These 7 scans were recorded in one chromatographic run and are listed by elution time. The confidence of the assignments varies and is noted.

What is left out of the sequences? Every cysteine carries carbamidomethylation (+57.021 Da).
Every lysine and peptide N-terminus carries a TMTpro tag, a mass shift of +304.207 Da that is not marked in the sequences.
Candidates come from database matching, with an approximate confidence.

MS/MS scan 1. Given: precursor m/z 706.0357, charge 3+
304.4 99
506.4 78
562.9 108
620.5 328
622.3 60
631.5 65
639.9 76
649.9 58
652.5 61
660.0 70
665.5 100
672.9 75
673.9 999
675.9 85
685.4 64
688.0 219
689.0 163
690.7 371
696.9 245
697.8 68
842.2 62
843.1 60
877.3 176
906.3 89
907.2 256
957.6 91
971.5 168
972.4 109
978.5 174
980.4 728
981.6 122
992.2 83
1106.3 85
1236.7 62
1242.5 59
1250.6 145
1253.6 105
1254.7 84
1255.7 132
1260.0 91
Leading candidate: KHHLDGET(fo)EEER
Confidence in the match: highly likely, 85%
Chemical formula: C77[13C]14H144N22[15N]4O31 | Matched intensity: 30% | Bonds covered: 7 of 11 | Protein's organism: Mus musculus | Measured neutral mass: 2115.085 Da | Residues whose order the peaks leave open: G6-E10
Explained peaks:
  690.7 y(11)++
  620.5 b(5)++
  907.2 b(10)++
  877.3 y(7)
  971.5 b(11)++
  562.9 b(4)++
  304.4 y(2)
  992.2 y(8)
  506.4 b(3)++
  639.9 b(6)-H2O++
  622.3 y(10)++
  1242.5 y(10)

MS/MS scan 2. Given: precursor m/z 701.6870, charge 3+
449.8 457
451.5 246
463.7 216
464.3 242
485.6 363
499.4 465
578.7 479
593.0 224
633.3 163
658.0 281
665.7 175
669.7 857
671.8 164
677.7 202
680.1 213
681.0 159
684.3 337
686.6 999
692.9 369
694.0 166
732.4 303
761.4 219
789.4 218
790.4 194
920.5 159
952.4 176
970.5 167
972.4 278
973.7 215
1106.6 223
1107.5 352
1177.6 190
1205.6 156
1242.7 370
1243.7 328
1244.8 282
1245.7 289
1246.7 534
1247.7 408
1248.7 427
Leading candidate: TVQQHAGETDPVT(fo)TMR
Confidence in the match: less likely, 20%
Close rivals: TVQQHAGETDPVTT(fo)MR - less likely, 20%
The peaks do not settle the modification site.
Measured neutral mass: 2102.039 Da
Explained peaks, assuming the first:
  686.6 b(10)++
  578.7 b(8)++
  449.8 b(5)++
  485.6 b(6)++
  732.4 y(6)
  761.4 b(4)
  952.4 b(6)-NH3
  671.8 y(12)++
  633.3 b(3)
  1205.6 y(11)

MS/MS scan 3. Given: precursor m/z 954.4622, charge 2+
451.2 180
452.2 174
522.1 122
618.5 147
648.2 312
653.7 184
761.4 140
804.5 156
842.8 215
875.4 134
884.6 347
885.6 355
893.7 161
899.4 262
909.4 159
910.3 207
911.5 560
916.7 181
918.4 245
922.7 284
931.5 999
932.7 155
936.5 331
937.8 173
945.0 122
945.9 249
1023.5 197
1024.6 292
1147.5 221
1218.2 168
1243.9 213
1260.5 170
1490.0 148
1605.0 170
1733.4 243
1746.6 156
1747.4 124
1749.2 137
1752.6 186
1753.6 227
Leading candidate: NTQINNS(fo)WGQEER
Confidence in the match: highly likely, 85%
Chemical formula: C73[13C]7H123N23[15N]2O29 | Matched intensity: 14% | Bonds covered: 4 of 12 | Protein's organism: Mus musculus | Measured neutral mass: 1906.910 Da | Residues whose order the peaks leave open: N1-Q3, N6-S7, W8-R13
Explained peaks:
  648.2 b(3)
  1147.5 y(9)
  451.2 y(7)-H2O++
  1260.5 y(10)
  804.5 y(6)
  761.4 b(4)
  875.4 b(5)

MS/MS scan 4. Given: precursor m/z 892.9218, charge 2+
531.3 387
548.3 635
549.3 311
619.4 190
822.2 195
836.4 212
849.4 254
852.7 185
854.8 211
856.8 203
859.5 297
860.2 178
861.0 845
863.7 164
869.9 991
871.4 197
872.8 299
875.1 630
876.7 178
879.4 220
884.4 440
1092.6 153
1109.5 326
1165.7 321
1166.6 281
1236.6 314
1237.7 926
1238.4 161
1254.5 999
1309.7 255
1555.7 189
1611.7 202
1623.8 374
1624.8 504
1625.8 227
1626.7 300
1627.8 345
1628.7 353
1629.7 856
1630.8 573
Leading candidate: GNAESS(fo)FNDENLR
Confidence in the match: less likely, 20%
Close rivals: GNAES(fo)SFNDENLR - less likely, 20%
The peaks do not settle the modification site.
Measured neutral mass: 1783.829 Da
Explained peaks, assuming the first:
  1254.5 b(9)
  531.3 y(4)
  1109.5 y(9)
  1236.6 b(9)-H2O
  1309.7 y(11)
  1238.4 y(10)
  1092.6 y(9)-NH3

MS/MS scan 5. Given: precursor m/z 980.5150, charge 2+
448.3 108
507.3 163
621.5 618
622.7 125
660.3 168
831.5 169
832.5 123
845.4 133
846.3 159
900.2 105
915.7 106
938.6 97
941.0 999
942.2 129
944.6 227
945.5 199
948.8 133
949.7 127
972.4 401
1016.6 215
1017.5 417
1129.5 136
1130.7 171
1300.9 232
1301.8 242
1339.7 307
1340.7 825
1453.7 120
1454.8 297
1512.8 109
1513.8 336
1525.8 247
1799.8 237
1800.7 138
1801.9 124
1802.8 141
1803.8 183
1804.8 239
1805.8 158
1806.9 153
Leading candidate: MANPIIGNGGAPDTTAR
Confidence in the match: highly likely, 90%
Chemical formula: C76[13C]7H139N23[15N]2O27S | Matched intensity: 33% | Bonds covered: 7 of 16 | Protein's organism: Mus musculus | Measured neutral mass: 1959.015 Da | Residues whose order the peaks leave open: M1-A2, P4-I5, G7-N8, G9-A11, P12-D13, T14-R17
Explained peaks:
  621.5 b(3)
  972.4 precursor-NH3++
  1339.7 y(14)
  1300.9 b(11)
  944.6 b(6)
  1016.6 y(11)
  831.5 b(5)
  660.3 y(6)
  507.3 b(2)
  1129.5 y(12)
  845.4 y(9)
  1453.7 y(15)
  1512.8 b(13)
  448.3 y(4)

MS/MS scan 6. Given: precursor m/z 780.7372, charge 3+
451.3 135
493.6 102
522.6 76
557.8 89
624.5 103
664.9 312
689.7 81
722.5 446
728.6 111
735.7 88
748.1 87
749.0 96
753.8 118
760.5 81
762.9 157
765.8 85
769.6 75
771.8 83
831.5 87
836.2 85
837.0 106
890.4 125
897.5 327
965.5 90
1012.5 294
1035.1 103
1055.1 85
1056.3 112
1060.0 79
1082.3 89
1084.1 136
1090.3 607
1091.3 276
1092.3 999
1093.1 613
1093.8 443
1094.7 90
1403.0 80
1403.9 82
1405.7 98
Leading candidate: KPEEVDDEVFYSPR, carrying a sodium ion in place of a proton (+21.982 Da) at an undetermined site
Confidence in the match: highly likely, 90%
Protein's organism: Mus musculus | Measured neutral mass: 2339.190 Da
Explained peaks:
  722.5 b(7)++
  897.5 y(7)
  664.9 b(6)++
  1012.5 y(8)
  753.8 y(12)++
  1035.1 b(12)++
  689.7 y(11)++
  522.6 y(4)

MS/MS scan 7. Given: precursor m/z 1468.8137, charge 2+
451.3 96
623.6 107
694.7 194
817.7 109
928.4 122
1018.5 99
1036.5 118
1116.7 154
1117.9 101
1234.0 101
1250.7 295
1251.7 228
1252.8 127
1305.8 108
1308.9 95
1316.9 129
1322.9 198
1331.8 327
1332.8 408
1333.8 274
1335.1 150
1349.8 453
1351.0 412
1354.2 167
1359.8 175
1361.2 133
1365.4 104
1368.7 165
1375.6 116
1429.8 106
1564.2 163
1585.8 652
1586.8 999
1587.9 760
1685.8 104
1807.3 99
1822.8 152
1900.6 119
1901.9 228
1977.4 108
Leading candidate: LVNVSSMGGTVPLQMTSAYAATK at M+2
Confidence in the match: highly likely, 85%
Chemical formula: C116[13C]14H218N28[15N]4O39S2 | Matched intensity: 50% | Bonds covered: 9 of 22 | Protein's organism: Mus musculus | Measured neutral mass: 2935.613 Da (M+2 peak) | Residues whose order the peaks leave open: L1-S5, S6-T10, P12-L13, Q14-M15, T16-S17, A18-Y19, A21-T22
Explained peaks:
  1585.8 y(12)
  1349.8 b(11)
  1351.0 b(11) 13C
  1332.8 b(11)-NH3
  1331.8 b(11)-H2O
  1250.7 b(10)
  1333.8 b(11)-NH3 13C
  1251.7 b(10) 13C
  1901.9 b(16)-H2O
  694.7 y(4)
  1116.7 y(8)
  928.4 y(6)
  1375.6 y(10)
  817.7 b(5)
  623.6 y(3)
  1429.8 b(12)-NH3
  1018.5 b(7)-NH3
  451.3 y(1)

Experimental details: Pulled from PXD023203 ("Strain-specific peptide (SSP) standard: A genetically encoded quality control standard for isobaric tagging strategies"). The sample was taken from Mus musculus. The sample: material: liver; mixed channels: liver from 8 mouse strains (129S1/SvImJ, A/J, C57BL/6J, CAST/EiJ, NOD/ShiLtJ, NZO/HlLtJ, PWK/PhJ, WSB/EiJ). enzyme=trypsin. For these measurements the instrument was Orbitrap Eclipse and fragmentation was done by CID. The fragment scans are low resolution (about ±0.5 m/z).